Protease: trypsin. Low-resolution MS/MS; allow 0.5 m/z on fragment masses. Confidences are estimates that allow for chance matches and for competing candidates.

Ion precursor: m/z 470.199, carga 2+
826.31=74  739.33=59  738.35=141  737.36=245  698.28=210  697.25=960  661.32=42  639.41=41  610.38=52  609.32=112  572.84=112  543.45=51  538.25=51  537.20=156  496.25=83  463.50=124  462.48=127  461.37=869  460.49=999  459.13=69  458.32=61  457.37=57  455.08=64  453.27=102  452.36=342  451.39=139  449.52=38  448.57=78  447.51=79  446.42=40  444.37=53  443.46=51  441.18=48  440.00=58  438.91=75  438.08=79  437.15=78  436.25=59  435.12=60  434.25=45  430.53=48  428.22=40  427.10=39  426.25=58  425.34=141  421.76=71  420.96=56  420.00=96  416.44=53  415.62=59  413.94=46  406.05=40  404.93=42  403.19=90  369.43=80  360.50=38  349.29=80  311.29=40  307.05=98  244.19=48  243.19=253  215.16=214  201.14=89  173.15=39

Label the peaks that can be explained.
y2 307.05, y4 537.20, y5 697.25, y5++ 349.29, y6 826.31, b2 243.19, b3 403.19, a2 215.16, y4 isotope 538.25, y5 isotope 698.28

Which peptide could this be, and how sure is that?
LEC[+57.0215]TEC[+57.0215]K
Match confidence: fairly confident
Next best: n/a

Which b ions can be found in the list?
b2 and b3.

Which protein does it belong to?
60S ribosomal protein L44 (A0A8W8JBZ0), residues 73 to 79; number of other genes with the same peptide: 5.